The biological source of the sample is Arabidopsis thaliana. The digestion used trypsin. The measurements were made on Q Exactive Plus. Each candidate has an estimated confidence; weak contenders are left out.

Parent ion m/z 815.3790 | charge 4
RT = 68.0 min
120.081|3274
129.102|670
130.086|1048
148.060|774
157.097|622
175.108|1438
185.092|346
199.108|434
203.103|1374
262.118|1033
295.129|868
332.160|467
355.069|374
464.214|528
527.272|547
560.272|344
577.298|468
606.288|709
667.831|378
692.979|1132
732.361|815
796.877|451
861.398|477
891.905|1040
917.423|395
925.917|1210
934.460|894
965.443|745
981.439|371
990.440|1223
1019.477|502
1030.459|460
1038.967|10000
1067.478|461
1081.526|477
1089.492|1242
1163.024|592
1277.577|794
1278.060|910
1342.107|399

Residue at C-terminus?
Glutamate [E].

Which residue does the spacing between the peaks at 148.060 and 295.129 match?
The peaks are 147.069 apart, matching phenylalanine (F) with residue mass 147.068.

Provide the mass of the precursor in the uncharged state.
(m/z − 1.00728) × 4 = 3257.487 Da.

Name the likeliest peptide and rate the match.
TTFNIKNDFTPEEEEEVRRENQWAFE - 0.99

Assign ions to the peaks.
immonium F 120.081
y1 148.060
a2 175.108
b2-H2O 185.092
int. TP 199.108
b2 203.103
int. FN 262.118
y2 295.129
b3-H2O 332.160
b4 464.214
b5-NH3 560.272
b5 577.298
y10 2+ 667.831
y16 3+ 692.979
y11 2+ 732.361
y12 2+ 796.877
y13 2+ 861.398
y14 2+ 925.917
b8 934.460
y15-H2O 2+ 981.439
y15 2+ 990.440
y24 3+ 1019.477
y16-NH3 2+ 1030.459
y16 2+ 1038.967
b9 1081.526
y17 2+ 1089.492
y18 2+ 1163.024

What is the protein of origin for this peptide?
SKP1-like protein 1A (SKP1A, Q39255), residues 135 to 160.

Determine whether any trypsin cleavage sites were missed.
The sequence shows 3: after K6, R18 and R19.